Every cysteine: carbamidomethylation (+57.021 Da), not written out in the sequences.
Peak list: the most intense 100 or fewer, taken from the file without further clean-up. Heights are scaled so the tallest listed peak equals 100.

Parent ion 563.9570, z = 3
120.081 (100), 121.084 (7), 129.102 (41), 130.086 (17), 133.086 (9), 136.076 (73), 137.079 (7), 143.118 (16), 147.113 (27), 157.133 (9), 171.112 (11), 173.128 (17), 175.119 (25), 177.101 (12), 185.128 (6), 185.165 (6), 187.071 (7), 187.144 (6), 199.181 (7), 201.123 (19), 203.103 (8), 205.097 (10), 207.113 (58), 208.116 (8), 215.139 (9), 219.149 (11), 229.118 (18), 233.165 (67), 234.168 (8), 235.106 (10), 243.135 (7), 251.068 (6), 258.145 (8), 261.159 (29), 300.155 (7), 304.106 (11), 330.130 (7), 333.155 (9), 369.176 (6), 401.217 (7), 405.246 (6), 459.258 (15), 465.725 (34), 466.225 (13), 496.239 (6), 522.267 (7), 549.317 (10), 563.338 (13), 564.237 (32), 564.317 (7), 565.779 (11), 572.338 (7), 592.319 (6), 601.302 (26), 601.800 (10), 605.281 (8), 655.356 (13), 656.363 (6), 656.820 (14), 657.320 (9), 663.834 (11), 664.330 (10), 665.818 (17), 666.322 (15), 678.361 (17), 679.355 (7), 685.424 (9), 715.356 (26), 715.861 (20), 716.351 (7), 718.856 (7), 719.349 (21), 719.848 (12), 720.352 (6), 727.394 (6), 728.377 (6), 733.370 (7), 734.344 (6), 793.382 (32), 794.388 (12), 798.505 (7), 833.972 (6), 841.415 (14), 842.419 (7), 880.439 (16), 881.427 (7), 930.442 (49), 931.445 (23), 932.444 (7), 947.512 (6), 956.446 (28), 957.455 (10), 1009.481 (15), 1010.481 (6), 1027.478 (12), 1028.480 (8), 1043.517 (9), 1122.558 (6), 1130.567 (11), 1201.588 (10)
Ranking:
* LFVEASIHDEFVQR | confident, 99%
PTMs: none
Bond coverage: 10 of 13
Precursor neutral mass: 1688.849 Da
Fragment assignments: y1 +R = 175.119, y4 +FVQ = 549.317, y5 +E = 678.361, y6 +D = 793.382, y7 +H = 930.442, y7(2+) = 465.725, y8 +I = 1043.517, y8(2+) = 522.267, y9 +S = 1130.567, y9(2+) = 565.779, y10 +A = 1201.588, y10(2+) = 601.302, y11(2+) +E = 665.818, y12(2+) +V = 715.356, b2 +LF = 261.159, y11-18(2+) = 656.820, a2 = 233.165, internal-VEA = 300.155, imm. F = 120.081, imm. F 13C = 121.084, a2 13C = 234.168, y7(2+) 13C = 466.225, y10(2+) 13C = 601.800, y11-18(2+) 13C = 657.320, y11(2+) 13C = 666.322, y12(2+) 13C = 715.861, y6 13C = 794.388, y7 13C = 931.445, y7 13C2 = 932.444

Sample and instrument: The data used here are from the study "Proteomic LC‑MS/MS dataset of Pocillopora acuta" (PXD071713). Sample: Pocillopora acuta. Sample details: material: whole larvae (pool of 10); time: stage 4 settler. Digestion was done with trypsin. MS/MS on Q Exactive HF, fragmentation by HCD.